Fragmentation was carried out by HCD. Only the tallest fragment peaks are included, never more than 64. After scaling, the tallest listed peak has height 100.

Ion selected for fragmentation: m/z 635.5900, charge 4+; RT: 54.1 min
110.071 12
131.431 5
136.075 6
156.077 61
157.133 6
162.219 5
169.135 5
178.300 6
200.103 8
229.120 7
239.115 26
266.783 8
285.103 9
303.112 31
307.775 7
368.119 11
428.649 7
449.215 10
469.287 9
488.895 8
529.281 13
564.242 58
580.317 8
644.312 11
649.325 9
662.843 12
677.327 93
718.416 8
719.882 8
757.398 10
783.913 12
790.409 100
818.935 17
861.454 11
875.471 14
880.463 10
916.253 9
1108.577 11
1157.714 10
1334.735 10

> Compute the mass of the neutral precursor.
Using (m/z − 1.00728) × 4, the mass is 2538.331 Da.

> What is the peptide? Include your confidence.
PVHDDILIAQLRPGQEIDLLM(ox)H, almost certain

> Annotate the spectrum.
y1+ = 156.077, y2+ = 303.112, y4+ = 529.281, y5+ = 644.312, y6+ = 757.398, y11++ = 662.843, y14++ = 818.935, y15++ = 875.471, b4+ = 449.215, b5+ = 564.242, b6+ = 677.327, b7+ = 790.409, y2-CH4SO+ = 239.115, y2-H2O+ = 285.103, a2+ = 169.135, internal AQ = 200.103, internal DI = 229.120, internal HDD = 368.119, internal AQLR = 469.287, imm(H) = 110.071

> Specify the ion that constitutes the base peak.
The peak at m/z 790.409 is assigned to b7+, which represents the first 7 residues (PVHDDIL), charge 1+.